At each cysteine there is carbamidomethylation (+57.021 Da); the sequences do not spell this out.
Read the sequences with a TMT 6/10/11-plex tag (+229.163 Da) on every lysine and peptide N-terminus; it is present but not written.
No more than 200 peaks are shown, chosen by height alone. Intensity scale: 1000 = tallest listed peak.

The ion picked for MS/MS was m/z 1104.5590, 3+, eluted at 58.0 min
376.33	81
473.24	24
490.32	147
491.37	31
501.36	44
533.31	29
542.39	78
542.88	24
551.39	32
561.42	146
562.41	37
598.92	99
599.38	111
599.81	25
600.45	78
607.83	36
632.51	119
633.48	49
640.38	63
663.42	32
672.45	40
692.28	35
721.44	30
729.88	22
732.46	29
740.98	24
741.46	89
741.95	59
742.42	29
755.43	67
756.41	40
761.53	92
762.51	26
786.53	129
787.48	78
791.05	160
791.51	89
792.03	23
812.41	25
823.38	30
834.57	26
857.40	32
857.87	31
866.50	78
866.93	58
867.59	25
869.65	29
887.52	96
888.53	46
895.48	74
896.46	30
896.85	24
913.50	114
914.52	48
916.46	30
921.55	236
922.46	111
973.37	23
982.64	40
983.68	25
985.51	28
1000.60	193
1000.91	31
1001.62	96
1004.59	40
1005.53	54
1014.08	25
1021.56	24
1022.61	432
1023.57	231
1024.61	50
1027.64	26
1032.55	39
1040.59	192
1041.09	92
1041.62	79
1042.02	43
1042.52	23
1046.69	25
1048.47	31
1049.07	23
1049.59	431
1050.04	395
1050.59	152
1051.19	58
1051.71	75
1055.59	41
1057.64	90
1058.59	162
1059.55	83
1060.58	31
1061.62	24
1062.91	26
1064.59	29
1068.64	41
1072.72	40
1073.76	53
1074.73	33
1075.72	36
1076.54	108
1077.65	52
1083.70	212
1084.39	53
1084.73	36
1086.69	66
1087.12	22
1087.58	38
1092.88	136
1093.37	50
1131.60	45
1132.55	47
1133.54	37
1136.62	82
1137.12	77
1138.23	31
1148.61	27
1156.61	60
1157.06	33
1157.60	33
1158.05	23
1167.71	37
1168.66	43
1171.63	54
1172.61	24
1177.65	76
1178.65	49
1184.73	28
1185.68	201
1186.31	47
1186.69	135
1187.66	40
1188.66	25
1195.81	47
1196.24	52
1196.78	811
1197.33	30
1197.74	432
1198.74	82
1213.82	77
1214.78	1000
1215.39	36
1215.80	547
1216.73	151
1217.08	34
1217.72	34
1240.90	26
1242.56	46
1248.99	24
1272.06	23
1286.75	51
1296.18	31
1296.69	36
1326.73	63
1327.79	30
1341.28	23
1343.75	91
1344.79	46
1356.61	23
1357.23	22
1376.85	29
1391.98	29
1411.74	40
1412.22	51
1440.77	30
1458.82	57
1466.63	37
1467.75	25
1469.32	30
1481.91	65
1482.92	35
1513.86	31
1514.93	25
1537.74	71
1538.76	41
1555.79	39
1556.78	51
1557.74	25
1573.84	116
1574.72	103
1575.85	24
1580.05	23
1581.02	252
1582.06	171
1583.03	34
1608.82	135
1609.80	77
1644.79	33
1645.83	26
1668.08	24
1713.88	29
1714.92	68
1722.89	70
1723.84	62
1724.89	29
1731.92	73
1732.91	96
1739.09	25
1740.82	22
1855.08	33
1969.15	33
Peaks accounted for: y1 = 376.33 | y2 = 490.32 | y2 isotope = 491.37 | b3 = 501.36 | y3 = 561.42 | y3 isotope = 562.41 | y4 = 632.51 | y4 isotope = 633.48 | b13^2 = 741.46 | y5 = 761.53 | y5 isotope = 762.51 | b6 = 786.53 | b14^2 = 791.05 | y14^2 = 866.50 | b7 = 887.52 | b7 isotope = 888.53 | y6 = 921.55 | y6 isotope = 922.46 | b8-H2O = 982.64 | b8-H2O isotope = 983.68 | b8 = 1000.60 | y7 = 1022.61 | y7 isotope = 1023.57 | y18-H2O^2 = 1040.59 | y18^2 = 1049.59 | b9-H2O = 1083.70 | b21-H2O^2 = 1136.62 | y8 = 1185.68 | b10 = 1214.78 | y9 = 1286.75 | y10 = 1343.75 | y10 isotope = 1344.79 | y11-H2O = 1440.77 | y11 = 1458.82 | b13 = 1481.91 | b13 isotope = 1482.92 | y12-H2O = 1555.79 | y12 = 1573.84 | y12 isotope = 1574.72 | b14 = 1581.02 | b14 isotope = 1582.06 | y13 = 1644.79 | y13 isotope = 1645.83 | b15 = 1668.08 | y14 = 1731.92 | y14 isotope = 1732.91 | b16 = 1739.09 | b18 = 1969.15
Match: AEAVGETLTLPGLVSADN[Deamidated]GTYTCEAANK
Probability correct: 0.90
Mods: deamidation on N18; Monoisotopic mass: 3310.6644 Da; Error: -2.8 ppm; Share of listed intensity explained: 40%; Backbone bonds with an ion: 20 of 27; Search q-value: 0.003; Order not fixed by the main ion series: A1-A3, V4-E6, T9-L10, P11-L13

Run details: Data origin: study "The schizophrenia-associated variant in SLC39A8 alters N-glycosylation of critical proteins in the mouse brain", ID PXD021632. Sample conditions: organism: Mus musculus; material: cerebral cortex; time: adult; extract: N-glycopeptides (HILIC and multi-lectin enrichment, PNGase F deglycosylated); fraction: 8. Proteins were subjected to digestion with trypsin. Note that the data were acquired on Orbitrap Fusion Lumos with CID fragmentation. MS2 resolution: low (0.5 m/z tolerance).